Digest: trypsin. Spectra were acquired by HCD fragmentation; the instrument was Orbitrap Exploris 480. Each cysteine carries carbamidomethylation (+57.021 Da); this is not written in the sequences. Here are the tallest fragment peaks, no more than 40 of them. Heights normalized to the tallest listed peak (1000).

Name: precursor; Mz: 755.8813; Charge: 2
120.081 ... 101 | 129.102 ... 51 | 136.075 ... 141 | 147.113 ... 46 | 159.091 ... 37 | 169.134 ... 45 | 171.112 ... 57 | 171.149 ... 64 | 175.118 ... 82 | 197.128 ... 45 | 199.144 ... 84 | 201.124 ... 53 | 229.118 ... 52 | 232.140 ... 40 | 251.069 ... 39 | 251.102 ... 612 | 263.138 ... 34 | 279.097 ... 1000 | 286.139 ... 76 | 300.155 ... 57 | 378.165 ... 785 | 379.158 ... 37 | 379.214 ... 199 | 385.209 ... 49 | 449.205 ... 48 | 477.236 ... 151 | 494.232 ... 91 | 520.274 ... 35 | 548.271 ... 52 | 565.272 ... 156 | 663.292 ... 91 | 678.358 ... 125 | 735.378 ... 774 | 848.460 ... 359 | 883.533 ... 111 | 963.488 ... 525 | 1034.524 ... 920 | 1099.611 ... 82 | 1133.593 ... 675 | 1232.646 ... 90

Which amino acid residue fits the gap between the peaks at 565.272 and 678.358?
Observed difference: 113.086. Matching residue: leucine or isoleucine (L/I). Residue mass: 113.084.

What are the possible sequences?
DYVVADIGLADFGR
How sure: secure
Next best: none

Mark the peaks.
279.097 b2
1034.524 y10
378.165 b3
735.378 y7
1133.593 y11
251.102 a2
963.488 y9
848.460 y8
565.272 y5
477.236 b4
136.075 imm. Y
678.358 y6
120.081 imm. F
494.232 y4
663.292 b6
1232.646 y12
199.144 internal VV
175.118 y1
286.139 internal VAD
171.149 internal VV-CO
171.112 internal VA
300.155 internal ADI
201.124 internal DI-CO
548.271 b5
229.118 internal DI
385.209 internal VVAD
232.140 y2
520.274 a5
263.138 internal YV

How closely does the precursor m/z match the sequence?
With a calculated m/z of 755.8805, the error comes to +1.1 ppm.